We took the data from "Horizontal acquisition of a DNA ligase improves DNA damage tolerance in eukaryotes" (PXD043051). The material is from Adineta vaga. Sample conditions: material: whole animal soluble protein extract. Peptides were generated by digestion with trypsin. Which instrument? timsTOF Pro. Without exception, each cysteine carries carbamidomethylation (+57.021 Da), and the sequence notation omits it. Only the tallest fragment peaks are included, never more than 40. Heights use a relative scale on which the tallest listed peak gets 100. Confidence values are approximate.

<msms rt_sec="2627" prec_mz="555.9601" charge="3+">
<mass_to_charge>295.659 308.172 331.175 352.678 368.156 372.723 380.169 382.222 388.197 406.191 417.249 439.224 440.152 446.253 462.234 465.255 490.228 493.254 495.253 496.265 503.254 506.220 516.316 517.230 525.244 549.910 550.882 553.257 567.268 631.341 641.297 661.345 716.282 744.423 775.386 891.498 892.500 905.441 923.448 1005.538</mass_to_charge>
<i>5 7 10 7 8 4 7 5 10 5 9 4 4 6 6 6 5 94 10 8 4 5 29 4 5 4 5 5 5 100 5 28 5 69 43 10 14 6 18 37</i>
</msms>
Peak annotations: b6 2+ (295.659) | b3 (308.172) | b7 2+ (331.175) | y8 2+ (372.723) | internal-HGGQ (380.169) | b8 2+ (388.197) | y5 (417.249) | y9 2+ (446.253) | a5 (465.255) | internal-NFLD (490.228) | b5 (493.254) | y6 (516.316) | b11-NH3 2+ (567.268) | y7 (631.341) | b7 (661.345) | y8 (744.423) | b8 (775.386) | y9 (891.498) | y10 (1005.538)
Call: LHGGQPANFLDVGGGVK, probability 99%
Elemental formula: C74H116N22O22; Theoretical neutral mass: 1664.8635 Da; Precursor error: -3.0 ppm; Intensity explained: 78%; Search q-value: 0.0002; Observed mass: 1664.858 Da; Residues the ladder does not order: L1-G3, G4-Q5, G13-K17